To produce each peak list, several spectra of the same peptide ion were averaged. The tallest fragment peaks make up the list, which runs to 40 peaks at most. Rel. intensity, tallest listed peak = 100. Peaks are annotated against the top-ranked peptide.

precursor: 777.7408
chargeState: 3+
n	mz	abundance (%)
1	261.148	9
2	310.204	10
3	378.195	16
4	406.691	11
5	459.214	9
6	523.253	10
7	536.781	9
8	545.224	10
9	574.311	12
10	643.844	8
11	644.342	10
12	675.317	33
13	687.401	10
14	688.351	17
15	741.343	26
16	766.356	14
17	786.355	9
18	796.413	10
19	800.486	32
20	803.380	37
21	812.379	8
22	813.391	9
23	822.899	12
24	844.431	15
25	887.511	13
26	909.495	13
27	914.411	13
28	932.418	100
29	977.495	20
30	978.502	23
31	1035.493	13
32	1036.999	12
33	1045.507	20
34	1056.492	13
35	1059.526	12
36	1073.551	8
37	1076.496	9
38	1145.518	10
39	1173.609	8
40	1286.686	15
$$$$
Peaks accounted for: 261.148 [y3], 675.317 [y7], 803.380 [y8], 932.418 [y9], 1045.507 [y10], 523.253 [y10^2], 766.356 [y15^2], 822.899 [y16^2], 977.495 [y19^2], 378.195 [b3], 574.311 [b5], 687.401 [b6], 800.486 [b7], 887.511 [b8], 1173.609 [b11], 1286.686 [b12], 786.355 [y8-17], 914.411 [y9-18], 310.204 [PVL internal]
Possible identities:
#1 TLYPVLLSN[+0.9840]GNLIEQGDLEGGK (confidence 0.90)
#2 TLYPVLLSNGN[+0.9840]LIEQGDLEGGK (confidence 0.10)
PTMs: deamidation on N9 | Molecular formula: C103H167N25O36 | Calculated monoisotopic mass: 2330.2006 Da | Bonds covered: 11 of 21 | Order not shown by the fragments: T1-Y3, P4-V5, N9-N11, G16-E19, G20-K22

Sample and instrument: The sample derives from Zea mays. Fragmentation: CID.